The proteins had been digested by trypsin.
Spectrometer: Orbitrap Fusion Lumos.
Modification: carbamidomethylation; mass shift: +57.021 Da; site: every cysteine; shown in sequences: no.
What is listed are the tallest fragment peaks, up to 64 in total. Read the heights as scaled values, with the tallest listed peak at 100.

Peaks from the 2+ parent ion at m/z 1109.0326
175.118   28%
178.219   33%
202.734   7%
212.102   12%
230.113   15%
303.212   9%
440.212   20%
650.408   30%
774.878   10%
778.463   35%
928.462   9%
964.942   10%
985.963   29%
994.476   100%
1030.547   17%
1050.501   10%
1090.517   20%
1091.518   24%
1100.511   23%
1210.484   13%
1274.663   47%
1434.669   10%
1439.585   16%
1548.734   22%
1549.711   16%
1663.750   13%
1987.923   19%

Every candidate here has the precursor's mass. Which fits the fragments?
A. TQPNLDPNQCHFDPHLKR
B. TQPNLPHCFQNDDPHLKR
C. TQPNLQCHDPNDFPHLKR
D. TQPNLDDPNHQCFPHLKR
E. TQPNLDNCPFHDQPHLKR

E.

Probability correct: 99%
Assignments: 175.12 (y1); 212.10 (b2-H2O); 230.11 (b2); 303.21 (y2); 440.21 (internal PNLD); 650.41 (y5); 774.88 (y12²⁺); 778.46 (y6); 985.96 (y16-NH3²⁺); 994.48 (y16²⁺); 1030.55 (y8); 1100.51 (parent-NH3²⁺); 1274.66 (y10); 1439.59 (b12); 1548.73 (y12); 1663.75 (y13); 1987.92 (y16)